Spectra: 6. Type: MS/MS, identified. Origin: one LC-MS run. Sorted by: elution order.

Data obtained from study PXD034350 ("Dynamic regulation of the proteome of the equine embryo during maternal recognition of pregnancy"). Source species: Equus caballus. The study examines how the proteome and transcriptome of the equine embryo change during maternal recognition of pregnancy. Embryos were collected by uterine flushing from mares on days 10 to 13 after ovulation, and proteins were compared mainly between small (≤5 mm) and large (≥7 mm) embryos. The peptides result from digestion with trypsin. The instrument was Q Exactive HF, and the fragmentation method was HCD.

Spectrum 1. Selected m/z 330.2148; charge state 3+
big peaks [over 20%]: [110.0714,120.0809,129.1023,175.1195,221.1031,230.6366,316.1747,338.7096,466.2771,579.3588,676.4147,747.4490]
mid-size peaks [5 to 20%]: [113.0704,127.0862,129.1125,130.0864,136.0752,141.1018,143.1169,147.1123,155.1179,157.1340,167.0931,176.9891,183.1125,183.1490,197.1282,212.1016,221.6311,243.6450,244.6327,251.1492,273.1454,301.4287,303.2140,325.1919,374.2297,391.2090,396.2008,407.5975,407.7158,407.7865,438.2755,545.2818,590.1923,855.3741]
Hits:
* IKAPLYKR (confidence 0.99)
Modified residues: none
Error: -0.4 ppm
Explained intensity: 34%
Cleavages seen: 7 of 7
Neutral mass: 987.623 Da
Fragment matches: 175.1195 y1; 303.2140 y2; 466.2771 y3; 579.3588 y4; 676.4147 y5; 338.7096 y5^2+; 747.4490 y6; 374.2297 y6^2+; 438.2755 y7^2+; 197.1282 b4-NH3^2+; 129.1125 R immonium; 136.0752 Y immonium

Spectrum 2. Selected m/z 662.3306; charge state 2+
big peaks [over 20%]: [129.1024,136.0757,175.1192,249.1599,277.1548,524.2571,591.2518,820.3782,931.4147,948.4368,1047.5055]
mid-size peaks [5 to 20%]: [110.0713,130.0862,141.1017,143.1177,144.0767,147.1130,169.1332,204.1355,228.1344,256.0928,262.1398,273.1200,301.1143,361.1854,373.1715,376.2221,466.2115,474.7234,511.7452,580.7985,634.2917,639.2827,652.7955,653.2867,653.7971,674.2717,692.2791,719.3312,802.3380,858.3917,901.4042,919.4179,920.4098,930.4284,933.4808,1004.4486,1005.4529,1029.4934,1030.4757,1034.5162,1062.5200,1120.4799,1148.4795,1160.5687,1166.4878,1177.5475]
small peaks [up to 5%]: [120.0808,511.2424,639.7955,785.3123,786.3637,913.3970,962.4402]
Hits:
* YLVQTGRDEDK (confidence 0.99)
Modified residues: none
Error: +0.0 ppm
Explained intensity: 61%
Cleavages seen: 8 of 10
Neutral mass: 1322.647 Da
Fragment matches: 147.1130 y1; 262.1398 y2; 719.3312 y6; 820.3782 y7; 948.4368 y8; 474.7234 y8^2+; 1047.5055 y9; 524.2571 y9^2+; 580.7985 y10^2+; 277.1548 b2; 376.2221 b3; 933.4808 b8; 1062.5200 b9; 1177.5475 b10; 129.1024 y1-H2O; 130.0862 y1-NH3; 373.1715 y3-H2O; 930.4284 y8-H2O; 931.4147 y8-NH3; 466.2115 y8-NH3^2+; 1029.4934 y9-H2O; 1030.4757 y9-NH3; 249.1599 a2; 228.1344 int. VQ; 136.0757 Y immonium

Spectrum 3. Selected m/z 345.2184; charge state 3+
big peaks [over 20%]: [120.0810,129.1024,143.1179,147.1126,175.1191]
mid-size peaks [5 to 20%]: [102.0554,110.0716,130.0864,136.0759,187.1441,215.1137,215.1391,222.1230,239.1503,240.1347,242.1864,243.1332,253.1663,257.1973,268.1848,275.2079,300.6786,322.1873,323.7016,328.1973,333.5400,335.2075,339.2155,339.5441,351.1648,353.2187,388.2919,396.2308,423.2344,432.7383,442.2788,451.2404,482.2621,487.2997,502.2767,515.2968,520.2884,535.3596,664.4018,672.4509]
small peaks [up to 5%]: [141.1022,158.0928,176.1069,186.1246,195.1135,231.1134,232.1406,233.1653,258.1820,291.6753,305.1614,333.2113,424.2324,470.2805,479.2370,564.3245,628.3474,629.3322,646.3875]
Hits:
* QKLEFLKK (confidence 0.99)
Modified residues: none
Error: +0.2 ppm
Explained intensity: 54%
Cleavages seen: 5 of 7
Neutral mass: 1032.633 Da
Fragment matches: 147.1126 y1; 275.2079 y2; 388.2919 y3; 535.3596 y4; 268.1848 y4^2+; 664.4018 y5; 129.1024 y1-H2O; 130.0864 y1-NH3; 257.1973 y2-H2O; 258.1820 y2-NH3; 646.3875 y5-H2O; 323.7016 y5-H2O^2+; 239.1503 b2-H2O; 240.1347 b2-NH3; 120.0810 b2-H2O^2+; 353.2187 b3-NH3; 482.2621 b4-NH3; 628.3474 b5-H2O; 629.3322 b5-NH3; 339.2155 parent-H2O^3+; 339.5441 parent-NH3^3+; 102.0554 E immonium

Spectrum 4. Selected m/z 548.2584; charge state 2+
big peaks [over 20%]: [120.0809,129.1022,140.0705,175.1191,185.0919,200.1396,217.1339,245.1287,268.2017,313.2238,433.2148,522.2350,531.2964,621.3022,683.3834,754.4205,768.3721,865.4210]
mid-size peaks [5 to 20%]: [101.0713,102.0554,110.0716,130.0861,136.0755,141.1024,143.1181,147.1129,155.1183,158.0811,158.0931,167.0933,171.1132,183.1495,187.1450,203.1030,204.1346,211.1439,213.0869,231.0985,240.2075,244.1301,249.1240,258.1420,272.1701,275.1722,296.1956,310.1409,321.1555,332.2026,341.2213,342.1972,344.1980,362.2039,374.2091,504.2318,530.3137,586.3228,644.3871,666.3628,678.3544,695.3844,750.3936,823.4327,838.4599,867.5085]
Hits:
* ETPFVC(+57.02)SQK (confidence 0.99)
Modified residues: carbamidomethylation on C6
Error: -4.0 ppm
Explained intensity: 36%
Cleavages seen: 7 of 8
Neutral mass: 1094.502 Da
Fragment matches: 147.1129 y1; 275.1722 y2; 362.2039 y3; 522.2350 y4; 621.3022 y5; 768.3721 y6; 865.4210 y7; 433.2148 y7^2+; 231.0985 b2; 129.1022 y1-H2O; 130.0861 y1-NH3; 258.1420 y2-NH3; 344.1980 y3-H2O; 213.0869 b2-H2O; 310.1409 b3-H2O; 102.0554 a1; 203.1030 a2; 504.2318 int. PFVC(+57.02); 101.0713 Q immonium; 120.0809 F immonium

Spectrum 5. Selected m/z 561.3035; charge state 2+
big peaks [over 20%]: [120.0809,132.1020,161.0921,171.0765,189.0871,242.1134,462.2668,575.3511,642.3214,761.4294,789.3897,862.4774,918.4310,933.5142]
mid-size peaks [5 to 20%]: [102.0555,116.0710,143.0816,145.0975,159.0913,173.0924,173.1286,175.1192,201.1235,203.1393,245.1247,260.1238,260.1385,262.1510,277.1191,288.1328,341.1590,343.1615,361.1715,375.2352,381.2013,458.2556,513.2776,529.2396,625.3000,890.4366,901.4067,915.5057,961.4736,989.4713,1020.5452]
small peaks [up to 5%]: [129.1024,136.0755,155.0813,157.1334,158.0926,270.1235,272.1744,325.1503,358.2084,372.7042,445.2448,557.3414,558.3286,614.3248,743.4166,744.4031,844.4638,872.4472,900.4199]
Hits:
* TSATWLSLSR (confidence 0.99)
Modified residues: none
Error: +4.3 ppm
Explained intensity: 75%
Cleavages seen: 9 of 9
Neutral mass: 1120.592 Da
Fragment matches: 175.1192 y1; 262.1510 y2; 375.2352 y3; 462.2668 y4; 575.3511 y5; 761.4294 y6; 862.4774 y7; 933.5142 y8; 1020.5452 y9; 189.0871 b2; 260.1238 b3; 361.1715 b4; 158.0926 y1-NH3; 245.1247 y2-NH3; 358.2084 y3-NH3; 445.2448 y4-NH3; 557.3414 y5-H2O; 558.3286 y5-NH3; 743.4166 y6-H2O; 744.4031 y6-NH3; 372.7042 y6-NH3^2+; 844.4638 y7-H2O; 915.5057 y8-H2O; 458.2556 y8-H2O^2+; 171.0765 b2-H2O; 242.1134 b3-H2O; 343.1615 b4-H2O; 529.2396 b5-H2O; 642.3214 b6-H2O; 161.0921 a2; 145.0975 int. AT-CO; 155.0813 int. AT-H2O; 173.0924 int. AT; 173.1286 int. LS-CO; 201.1235 int. LS; 260.1385 int. TW-CO; 270.1235 int. TW-H2O; 288.1328 int. TW; 159.0913 W immonium

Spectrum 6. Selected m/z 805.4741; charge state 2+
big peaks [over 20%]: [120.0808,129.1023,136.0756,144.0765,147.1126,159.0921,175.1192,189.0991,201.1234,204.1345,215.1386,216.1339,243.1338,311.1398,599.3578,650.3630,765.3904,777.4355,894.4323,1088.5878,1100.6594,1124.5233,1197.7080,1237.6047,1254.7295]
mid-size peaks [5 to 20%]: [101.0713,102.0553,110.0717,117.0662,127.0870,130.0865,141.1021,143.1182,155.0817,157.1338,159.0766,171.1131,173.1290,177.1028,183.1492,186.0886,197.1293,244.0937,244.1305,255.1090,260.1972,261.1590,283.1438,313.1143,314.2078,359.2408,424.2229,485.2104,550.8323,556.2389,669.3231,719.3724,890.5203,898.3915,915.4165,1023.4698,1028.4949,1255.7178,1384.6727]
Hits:
* ELLGPPLIETVSTLK (confidence 0.99)
Modified residues: none
Error: -0.1 ppm
Explained intensity: 33%
Cleavages seen: 8 of 14
Neutral mass: 1608.934 Da
Fragment matches: 147.1126 y1; 260.1972 y2; 777.4355 y7; 890.5203 y8; 1100.6594 y10; 550.8323 y10^2+; 1197.7080 y11; 599.3578 y11^2+; 1254.7295 y12; 243.1338 b2; 129.1023 y1-H2O; 130.0865 y1-NH3; 102.0553 a1; 215.1386 a2